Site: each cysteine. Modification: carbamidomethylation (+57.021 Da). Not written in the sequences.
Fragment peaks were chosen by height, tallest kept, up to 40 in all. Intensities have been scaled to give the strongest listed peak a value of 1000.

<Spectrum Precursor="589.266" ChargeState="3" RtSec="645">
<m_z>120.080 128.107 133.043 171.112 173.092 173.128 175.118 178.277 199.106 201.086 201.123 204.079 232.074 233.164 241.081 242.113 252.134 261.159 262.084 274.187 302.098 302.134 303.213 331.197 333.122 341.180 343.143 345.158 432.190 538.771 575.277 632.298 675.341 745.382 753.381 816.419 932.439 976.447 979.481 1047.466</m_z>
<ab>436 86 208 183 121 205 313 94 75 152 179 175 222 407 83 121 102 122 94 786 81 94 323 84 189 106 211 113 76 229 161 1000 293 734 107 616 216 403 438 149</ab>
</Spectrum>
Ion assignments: imm F at 120.080 | y1+ at 175.118 | a2+ at 233.164 | b2+ at 261.159 | internal EDG at 302.098 | y2+ at 303.213 | y6+ at 675.341 | y9+ at 932.439 | y10+ at 1047.466
Proposed peptide: LFAEEEDGEAGAEDKR, probability 90%
Theoretical neutral mass: 1764.7802 Da
Explained intensity: 24%
Bonds covered: 6 of 15
From protein: Neurosecretory protein VGF (VGF, O15240)
Neutral mass: 1764.776 Da
Residues whose order the peaks leave open: L1-F2, A3-E6, G8-A10, G11-D14

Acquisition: organism=Homo sapiens. Conditioned media from leader and follower cultures; label-free LC-MS/MS proteomics on Orbitrap Fusion Lumos, searched against human UniProtKB/Swiss-Prot. Conditions of this sample: material: conditioned medium; strain: leader subpopulation. Proteins were subjected to digestion with trypsin. Measured on Thermo Orbitrap Fusion Lumos Tribrid (HCD).